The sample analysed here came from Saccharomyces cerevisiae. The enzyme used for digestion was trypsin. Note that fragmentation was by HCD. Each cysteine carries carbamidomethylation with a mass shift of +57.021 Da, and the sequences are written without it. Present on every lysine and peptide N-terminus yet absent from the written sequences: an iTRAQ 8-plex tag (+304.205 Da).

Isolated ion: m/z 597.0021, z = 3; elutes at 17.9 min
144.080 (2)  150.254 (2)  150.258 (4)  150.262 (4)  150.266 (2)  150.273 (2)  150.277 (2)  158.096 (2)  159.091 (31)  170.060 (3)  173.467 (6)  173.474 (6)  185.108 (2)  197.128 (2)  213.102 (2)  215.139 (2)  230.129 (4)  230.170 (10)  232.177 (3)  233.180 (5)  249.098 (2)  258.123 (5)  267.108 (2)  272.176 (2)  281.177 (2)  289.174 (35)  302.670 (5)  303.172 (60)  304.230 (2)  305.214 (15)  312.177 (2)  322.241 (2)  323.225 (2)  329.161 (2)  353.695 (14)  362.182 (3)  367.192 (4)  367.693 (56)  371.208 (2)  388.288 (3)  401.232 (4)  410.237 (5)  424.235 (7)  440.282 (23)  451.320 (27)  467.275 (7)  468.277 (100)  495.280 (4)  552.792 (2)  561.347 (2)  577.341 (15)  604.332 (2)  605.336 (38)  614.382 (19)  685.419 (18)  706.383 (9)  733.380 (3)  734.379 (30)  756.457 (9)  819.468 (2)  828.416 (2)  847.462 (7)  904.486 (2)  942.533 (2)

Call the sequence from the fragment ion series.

The precursor sits at m/z 597.0021 with charge 3+, so the neutral mass is 1787.984 Da.

y series (read from the C-terminus; start 19.018, water plus a proton):
y1 451.320: +432.302 = K(+304.21)
y2 614.382: +163.062 = Y
y3 685.419: +71.037 = A
y4 756.457: +71.038 = A
y5 942.533: +186.076 = W
The last y ion falls 846.46 short of MH+, which corresponds to an open gap

b series read N-terminus first; origin at a proton (1.007):
b1 468.277: +467.270 = Y with the terminal +304.21
b2 605.336: +137.059 = H
b3 734.379: +129.043 = E
b4 847.462: +113.083 = L/I

The peptide YHEIWAAYK is the match, with a theoretical mass of 1787.982 Da. The masses do not tell L from I, so that choice is not read from the ladders.

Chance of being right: 99%
Identified fragments:
b1	468.277
b2 2+	303.172
b3 2+	367.693
b2	605.336
imm(W)	159.091
b3	734.379
y1	451.320
a1	440.282
y2	614.382
y3	685.419
a2	577.341
whole tag	305.214
y4	756.457
a3	706.383
b4	847.462
b4 2+	424.235
int. WA	258.123
int. WA-CO	230.129
int. WAA	329.161
int. HE	267.108
a4	819.468
b6 2+	552.792
int. HE-H2O	249.098
y5	942.533
int. IWA	371.208